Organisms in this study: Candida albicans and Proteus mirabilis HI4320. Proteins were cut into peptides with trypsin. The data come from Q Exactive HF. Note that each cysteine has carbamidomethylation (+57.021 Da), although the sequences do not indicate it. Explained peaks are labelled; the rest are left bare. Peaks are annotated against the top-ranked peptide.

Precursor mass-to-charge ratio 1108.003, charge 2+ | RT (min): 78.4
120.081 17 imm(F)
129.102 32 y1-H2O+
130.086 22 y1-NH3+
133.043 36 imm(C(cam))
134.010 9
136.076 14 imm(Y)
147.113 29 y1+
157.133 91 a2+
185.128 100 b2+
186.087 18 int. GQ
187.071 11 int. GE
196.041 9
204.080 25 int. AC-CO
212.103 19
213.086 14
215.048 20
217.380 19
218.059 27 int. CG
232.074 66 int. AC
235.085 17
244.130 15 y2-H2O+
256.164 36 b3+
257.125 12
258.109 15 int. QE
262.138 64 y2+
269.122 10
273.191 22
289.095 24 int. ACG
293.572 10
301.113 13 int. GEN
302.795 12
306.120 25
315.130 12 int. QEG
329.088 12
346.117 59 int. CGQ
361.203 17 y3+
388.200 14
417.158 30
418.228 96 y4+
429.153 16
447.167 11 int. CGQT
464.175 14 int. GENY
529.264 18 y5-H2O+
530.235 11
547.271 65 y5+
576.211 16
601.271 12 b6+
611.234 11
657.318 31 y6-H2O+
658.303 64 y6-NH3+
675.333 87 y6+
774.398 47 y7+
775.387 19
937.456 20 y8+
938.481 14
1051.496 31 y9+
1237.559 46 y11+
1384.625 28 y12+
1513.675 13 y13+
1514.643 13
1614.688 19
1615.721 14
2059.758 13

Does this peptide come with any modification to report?
Negative.

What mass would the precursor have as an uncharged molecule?
Subtract 1.00728 from the m/z and multiply the result by 2: 2213.991 Da.

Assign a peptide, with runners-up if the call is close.
AIACGQTEFGENYVQEGVDK, high, 99%

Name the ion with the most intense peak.
m/z 185.128 = b2+; the first 2 residues (AI), charge 1+.

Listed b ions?
b2, b3 and b6.

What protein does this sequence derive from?
Pyridoxal phosphate homeostasis protein (PMI0336, B4EUR8, Proteus mirabilis), residues 46 to 65.

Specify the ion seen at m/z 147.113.
m/z 147.113: y1+, the last residue (K), charge 1+.